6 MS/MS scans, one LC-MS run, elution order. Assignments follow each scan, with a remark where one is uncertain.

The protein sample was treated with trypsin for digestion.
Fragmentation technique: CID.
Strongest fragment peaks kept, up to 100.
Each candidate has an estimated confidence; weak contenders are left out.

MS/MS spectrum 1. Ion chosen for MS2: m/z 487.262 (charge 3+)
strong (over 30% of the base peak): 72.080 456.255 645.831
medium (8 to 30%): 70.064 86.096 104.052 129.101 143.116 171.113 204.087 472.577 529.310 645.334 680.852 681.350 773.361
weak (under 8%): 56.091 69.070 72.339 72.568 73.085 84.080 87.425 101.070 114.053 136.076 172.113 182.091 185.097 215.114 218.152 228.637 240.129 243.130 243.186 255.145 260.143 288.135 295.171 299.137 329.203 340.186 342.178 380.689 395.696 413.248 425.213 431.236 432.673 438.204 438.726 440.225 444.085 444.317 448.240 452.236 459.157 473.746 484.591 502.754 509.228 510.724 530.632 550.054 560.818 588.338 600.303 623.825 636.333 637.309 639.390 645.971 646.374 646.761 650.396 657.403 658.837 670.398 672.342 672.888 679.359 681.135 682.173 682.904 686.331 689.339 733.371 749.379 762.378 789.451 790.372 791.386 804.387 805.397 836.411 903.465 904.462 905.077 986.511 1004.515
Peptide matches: unassigned
Observed mass: 1458.764 Da

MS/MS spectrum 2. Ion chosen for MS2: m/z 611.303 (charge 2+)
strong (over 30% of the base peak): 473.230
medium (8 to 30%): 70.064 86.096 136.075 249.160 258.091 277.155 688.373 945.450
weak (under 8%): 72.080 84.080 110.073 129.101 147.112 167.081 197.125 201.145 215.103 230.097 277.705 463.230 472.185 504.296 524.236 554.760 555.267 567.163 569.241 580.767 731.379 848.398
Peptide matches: {"IYPC[Carbamidomethyl]PVDVMK": "99%"}
Modified residues: carbamidomethylation on C4
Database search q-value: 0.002
Observed mass: 1220.591 Da
Specificity: one end was not made by the enzyme
Order not shown by the fragments: P5-M9
Peaks accounted for: 147.112 y1 | 688.373 y6 | 848.398 y7 | 945.450 y8 | 473.230 y8++ | 554.760 y9++ | 277.155 b2 | 129.101 y1-H2O | 249.160 a2 | 215.103 VD internal | 230.097 PC[Carbamidomethyl]-CO internal | 258.091 PC[Carbamidomethyl] internal | 472.185 C[Carbamidomethyl]PVD internal | 70.064 imm P | 72.080 imm V | 84.080 imm K-NH3 | 86.096 imm L/I | 136.075 imm Y

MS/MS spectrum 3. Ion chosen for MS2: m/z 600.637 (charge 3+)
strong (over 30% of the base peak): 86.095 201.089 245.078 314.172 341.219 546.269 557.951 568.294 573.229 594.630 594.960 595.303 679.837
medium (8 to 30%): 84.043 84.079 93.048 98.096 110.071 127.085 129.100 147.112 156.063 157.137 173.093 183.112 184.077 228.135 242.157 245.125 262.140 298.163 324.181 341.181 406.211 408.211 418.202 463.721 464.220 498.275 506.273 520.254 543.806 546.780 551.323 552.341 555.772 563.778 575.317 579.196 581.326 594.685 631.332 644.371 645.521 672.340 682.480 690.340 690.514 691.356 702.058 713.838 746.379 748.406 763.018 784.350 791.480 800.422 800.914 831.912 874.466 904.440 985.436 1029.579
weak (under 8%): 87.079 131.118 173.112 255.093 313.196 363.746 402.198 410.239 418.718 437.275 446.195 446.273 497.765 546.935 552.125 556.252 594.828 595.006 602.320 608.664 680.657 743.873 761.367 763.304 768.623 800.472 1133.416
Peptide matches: no confident match
Observed mass: 1798.889 Da

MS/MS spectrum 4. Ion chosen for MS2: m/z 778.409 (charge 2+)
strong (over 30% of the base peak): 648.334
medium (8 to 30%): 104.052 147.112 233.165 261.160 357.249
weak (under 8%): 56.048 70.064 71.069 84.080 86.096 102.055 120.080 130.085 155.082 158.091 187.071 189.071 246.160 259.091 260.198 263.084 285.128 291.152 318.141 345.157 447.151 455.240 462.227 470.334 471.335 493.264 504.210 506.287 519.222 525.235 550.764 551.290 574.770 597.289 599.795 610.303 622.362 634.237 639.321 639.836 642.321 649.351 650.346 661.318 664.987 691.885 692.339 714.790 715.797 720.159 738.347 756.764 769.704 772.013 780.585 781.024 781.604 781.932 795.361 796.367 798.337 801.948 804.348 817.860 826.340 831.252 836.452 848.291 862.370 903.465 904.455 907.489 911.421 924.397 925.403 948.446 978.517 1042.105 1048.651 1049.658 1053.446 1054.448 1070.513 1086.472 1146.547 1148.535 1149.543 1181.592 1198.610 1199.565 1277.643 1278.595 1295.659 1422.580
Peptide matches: {"FLPGYAAGASELPLK and a sodium ion in place of a proton (+21.982 Da), position not fixed by the fragments": "90%"}
Observed mass: 1554.803 Da
Peaks accounted for: 147.112 y1 | 260.198 y2 | 357.249 y3 | 470.334 y4 | 836.452 y8 | 907.489 y9 | 978.517 y10 | 1198.610 y12 | 1295.659 y13 | 648.334 y13++ | 261.160 b2 | 1086.472 b11 | 1199.565 b12 | 130.085 y1-NH3 | 1181.592 y12-NH3 | 1277.643 y13-H2O | 639.321 y13-H2O++ | 1278.595 b13-H2O | 233.165 a2 | 155.082 PG internal | 70.064 imm P | 84.080 imm K-NH3 | 86.096 imm L/I | 120.080 imm F

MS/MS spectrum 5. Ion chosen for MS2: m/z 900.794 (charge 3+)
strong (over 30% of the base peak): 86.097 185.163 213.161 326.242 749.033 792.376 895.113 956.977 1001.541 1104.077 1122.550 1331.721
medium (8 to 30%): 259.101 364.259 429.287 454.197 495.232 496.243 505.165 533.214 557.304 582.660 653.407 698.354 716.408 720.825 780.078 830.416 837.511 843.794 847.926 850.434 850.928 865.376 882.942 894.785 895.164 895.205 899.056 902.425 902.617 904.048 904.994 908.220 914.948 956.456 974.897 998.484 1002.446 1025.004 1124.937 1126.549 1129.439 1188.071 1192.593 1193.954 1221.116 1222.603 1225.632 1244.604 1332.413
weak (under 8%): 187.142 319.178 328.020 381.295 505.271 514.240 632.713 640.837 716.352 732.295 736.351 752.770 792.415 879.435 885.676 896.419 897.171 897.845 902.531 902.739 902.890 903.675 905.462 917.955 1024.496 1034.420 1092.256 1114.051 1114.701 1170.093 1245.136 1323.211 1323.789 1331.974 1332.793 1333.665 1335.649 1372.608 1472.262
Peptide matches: {"IVLMPVHTDADIDKIQLEIQAGSR + a calcium ion in place of two protons (+37.947 Da) (site open)": "40%"}
Observed mass: 2699.360 Da
Peaks accounted for: 319.178 y3 | 1001.541 y9 | 698.354 y12++ | 847.926 y15++ | 1024.496 y18++ | 1122.550 y20++ | 1188.071 y21++ | 1244.604 y22++ | 213.161 b2 | 326.242 b3 | 653.407 b6 | 1192.593 b11 | 850.434 b15++ | 896.419 y16-H2O++ | 1114.051 y20-NH3++ | 720.825 b13-H2O++ | 905.462 b16-H2O++ | 185.163 a2 | 894.785 prec-H2O+++ | 895.113 prec-NH3+++ | 86.097 imm L/I | 1025.004 y18++ M+1

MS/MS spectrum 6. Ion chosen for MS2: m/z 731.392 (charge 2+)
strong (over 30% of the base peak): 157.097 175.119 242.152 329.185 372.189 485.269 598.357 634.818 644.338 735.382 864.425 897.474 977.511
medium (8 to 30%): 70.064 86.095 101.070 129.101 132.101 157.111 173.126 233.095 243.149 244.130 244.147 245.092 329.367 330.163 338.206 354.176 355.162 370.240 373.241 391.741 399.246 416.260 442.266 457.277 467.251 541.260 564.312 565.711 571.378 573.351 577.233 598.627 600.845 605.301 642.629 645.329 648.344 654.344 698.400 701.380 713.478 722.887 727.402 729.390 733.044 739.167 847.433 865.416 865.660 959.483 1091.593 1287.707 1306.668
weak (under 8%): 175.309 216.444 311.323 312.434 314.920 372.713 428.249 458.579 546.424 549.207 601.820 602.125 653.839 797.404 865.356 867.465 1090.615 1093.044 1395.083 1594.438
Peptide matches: {"[Carbamyl]-LSQLLESTMQIR": "90%"}
Modified residues: carbamylation on the N-terminus
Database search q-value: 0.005
Observed mass: 1460.769 Da
Order not shown by the fragments: T8-M9, Q10-I11
Peaks accounted for: 175.119 y1 | 416.260 y3 | 648.344 y5 | 735.382 y6 | 864.425 y7 | 977.511 y8 | 157.097 b1 | 244.130 b2 | 372.189 b3 | 485.269 b4 | 598.357 b5 | 727.402 b6 | 959.483 y8-H2O | 644.338 y11-H2O++ | 354.176 b3-H2O | 355.162 b3-NH3 | 797.404 b7-NH3 | 897.474 b8-H2O | 129.101 a1 | 457.277 a4 | 722.887 prec-NH3++ | 233.095 TM internal | 242.152 QL internal | 329.185 SQL internal | 442.266 SQLL internal | 86.095 imm L/I | 101.070 imm Q